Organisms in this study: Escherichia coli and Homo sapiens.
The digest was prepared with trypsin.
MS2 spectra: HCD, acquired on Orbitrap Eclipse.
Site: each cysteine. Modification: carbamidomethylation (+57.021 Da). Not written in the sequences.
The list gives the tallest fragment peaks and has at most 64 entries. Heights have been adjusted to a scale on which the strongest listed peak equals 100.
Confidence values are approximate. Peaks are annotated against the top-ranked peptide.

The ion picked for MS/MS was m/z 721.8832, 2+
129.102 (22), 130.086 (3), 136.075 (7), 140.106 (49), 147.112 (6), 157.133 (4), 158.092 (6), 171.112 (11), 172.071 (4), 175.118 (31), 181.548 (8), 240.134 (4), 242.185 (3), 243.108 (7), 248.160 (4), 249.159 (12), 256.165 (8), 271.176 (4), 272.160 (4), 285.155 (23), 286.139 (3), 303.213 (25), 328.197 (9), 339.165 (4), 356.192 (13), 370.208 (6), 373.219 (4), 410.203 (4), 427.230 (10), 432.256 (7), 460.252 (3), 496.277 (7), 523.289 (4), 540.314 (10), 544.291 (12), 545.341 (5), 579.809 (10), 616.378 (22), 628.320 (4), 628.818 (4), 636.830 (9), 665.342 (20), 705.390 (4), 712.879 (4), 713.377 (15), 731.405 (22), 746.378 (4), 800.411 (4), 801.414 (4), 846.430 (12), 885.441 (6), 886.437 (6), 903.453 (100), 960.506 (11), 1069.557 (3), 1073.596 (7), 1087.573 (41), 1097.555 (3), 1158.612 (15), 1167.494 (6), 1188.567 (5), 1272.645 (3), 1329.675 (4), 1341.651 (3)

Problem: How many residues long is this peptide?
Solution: Residue count: 13.

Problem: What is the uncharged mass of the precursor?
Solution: Neutral mass = 2 × (m/z − 1.00728) = 1441.752 Da.

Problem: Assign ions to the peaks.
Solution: y1 175.118, y2 303.213, y3 432.256, y4 545.341, y5 616.378, y6 731.405, y7 846.430, y8 903.453, y9 1087.573, y9++ 544.291, y10 1158.612, y10++ 579.809, y11 1272.645, y11++ 636.830, y12 1329.675, y12++ 665.342, b2 171.112, b3 285.155, b4 356.192, b5 540.314, y1-NH3 158.092, y8-H2O 885.441, y9-H2O 1069.557, y11-NH3++ 628.320, b4-NH3 339.165, b5-NH3 523.289, a4 328.197, p-H2O++ 712.879, p-NH3++ 713.377, int(GN) 172.071, int(GNA) 243.108, int(AK(+56.03)) 256.165, int(NAK(+56.03)) 370.208, int(GNAK(+56.03)) 427.230, y11-NH3++ M+1 628.818, y8-H2O M+1 886.437

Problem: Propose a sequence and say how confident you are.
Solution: {"IGNAK(+56.03)GDDALEKR": "90%"}

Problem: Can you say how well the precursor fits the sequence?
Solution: The m/z should be 721.8835 in theory, so the error is -0.5 ppm.

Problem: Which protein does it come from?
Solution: Phosphoserine aminotransferase (PSAT1, Q9Y617, Homo sapiens), residues 307 to 319.

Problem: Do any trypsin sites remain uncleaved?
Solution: 1: after K12.